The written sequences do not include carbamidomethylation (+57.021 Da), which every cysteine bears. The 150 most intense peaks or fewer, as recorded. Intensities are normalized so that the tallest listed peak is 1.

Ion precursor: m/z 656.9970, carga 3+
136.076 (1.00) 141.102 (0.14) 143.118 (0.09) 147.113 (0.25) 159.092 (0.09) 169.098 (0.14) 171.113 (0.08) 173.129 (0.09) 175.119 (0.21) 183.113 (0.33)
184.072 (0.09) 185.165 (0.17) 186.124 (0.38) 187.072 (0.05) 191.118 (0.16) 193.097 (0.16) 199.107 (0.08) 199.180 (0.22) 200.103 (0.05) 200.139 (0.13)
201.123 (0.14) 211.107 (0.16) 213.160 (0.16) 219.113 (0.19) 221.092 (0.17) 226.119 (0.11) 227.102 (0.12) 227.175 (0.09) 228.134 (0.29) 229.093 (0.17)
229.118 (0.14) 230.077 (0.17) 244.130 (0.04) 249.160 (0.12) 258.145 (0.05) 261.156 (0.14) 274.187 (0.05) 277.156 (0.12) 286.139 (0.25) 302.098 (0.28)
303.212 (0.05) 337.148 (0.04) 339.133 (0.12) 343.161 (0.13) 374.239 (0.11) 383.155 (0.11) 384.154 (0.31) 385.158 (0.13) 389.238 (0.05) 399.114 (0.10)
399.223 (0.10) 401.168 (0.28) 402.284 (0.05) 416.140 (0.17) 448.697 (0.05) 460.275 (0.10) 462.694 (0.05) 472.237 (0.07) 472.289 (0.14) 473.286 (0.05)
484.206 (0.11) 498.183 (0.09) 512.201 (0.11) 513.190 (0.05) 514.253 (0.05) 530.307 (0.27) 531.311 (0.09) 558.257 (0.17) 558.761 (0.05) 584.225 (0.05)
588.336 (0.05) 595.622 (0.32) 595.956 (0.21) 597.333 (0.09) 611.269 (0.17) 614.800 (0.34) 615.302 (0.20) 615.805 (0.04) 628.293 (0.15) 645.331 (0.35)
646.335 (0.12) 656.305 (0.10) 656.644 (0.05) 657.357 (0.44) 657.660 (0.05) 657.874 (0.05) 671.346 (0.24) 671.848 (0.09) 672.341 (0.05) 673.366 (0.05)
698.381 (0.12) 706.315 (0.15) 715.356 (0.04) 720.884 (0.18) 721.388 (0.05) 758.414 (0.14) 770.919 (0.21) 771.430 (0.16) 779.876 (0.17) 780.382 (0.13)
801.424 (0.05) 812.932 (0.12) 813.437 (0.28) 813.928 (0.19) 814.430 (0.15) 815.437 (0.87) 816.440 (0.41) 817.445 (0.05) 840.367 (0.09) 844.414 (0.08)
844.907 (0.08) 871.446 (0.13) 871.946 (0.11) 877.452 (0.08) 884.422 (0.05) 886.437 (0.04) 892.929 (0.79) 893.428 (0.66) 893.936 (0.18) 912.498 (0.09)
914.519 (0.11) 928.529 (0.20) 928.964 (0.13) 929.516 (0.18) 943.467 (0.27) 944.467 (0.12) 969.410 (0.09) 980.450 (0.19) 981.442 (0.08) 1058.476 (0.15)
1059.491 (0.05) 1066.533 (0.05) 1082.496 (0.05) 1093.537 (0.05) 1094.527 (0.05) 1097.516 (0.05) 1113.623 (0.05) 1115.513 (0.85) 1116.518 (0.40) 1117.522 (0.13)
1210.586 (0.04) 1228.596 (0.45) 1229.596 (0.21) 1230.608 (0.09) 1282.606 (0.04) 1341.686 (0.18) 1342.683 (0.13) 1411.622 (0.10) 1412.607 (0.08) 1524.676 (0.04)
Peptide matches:
1. LNDGEVIIGDGGMTHALEK [99%]
Mods: none; Chemical formula: C83H137N23O30S; Error: +3.5 ppm; Matched intensity: 32%; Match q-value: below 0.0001; Precursor neutral mass: 1967.969 Da
Peaks accounted for: 147.11 -> y1 +K, 389.24 -> y3 +LE, 460.28 -> y4 +A, 597.33 -> y5 +H, 698.38 -> y6 +T, 886.44 -> y8 +GM, 943.47 -> y9 +G, 472.24 -> y9++, 1115.51 -> y11 +GD, 558.26 -> y11++, 1228.60 -> y12 +I, 614.80 -> y12++, 1341.69 -> y13 +I, 671.35 -> y13++, 720.88 -> y14++ +V, 228.13 -> b2 +LN, 343.16 -> b3 +D, 628.29 -> b6 +GEV, 258.15 -> y2-H2O, 1097.52 -> y11-H2O, 1210.59 -> y12-H2O, 211.11 -> b2-NH3, 383.16 -> b4-NH3, 512.20 -> b5-NH3, 611.27 -> b6-NH3, 200.14 -> a2, 230.08 -> int(GDG), 286.14 -> int(GEV), 302.10 -> int(DGE), 399.22 -> int(GEVI), 401.17 -> int(DGEV), 416.14 -> int(NDGE), 558.76 -> y11++ 13C, 615.30 -> y12++ 13C, 615.81 -> y12++ 13C2, 671.85 -> y13++ 13C, 721.39 -> y14++ 13C, 944.47 -> y9 13C, 1116.52 -> y11 13C, 1117.52 -> y11 13C2, 1229.60 -> y12 13C, 1230.61 -> y12 13C2, 1342.68 -> y13 13C

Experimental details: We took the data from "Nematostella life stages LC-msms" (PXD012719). The material is from Nematostella vectensis. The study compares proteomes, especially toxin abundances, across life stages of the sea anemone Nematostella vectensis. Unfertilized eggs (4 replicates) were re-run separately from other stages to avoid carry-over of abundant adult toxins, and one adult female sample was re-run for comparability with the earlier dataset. Peptides were generated by digestion with trypsin. Instrument and fragmentation method: Q Exactive, HCD.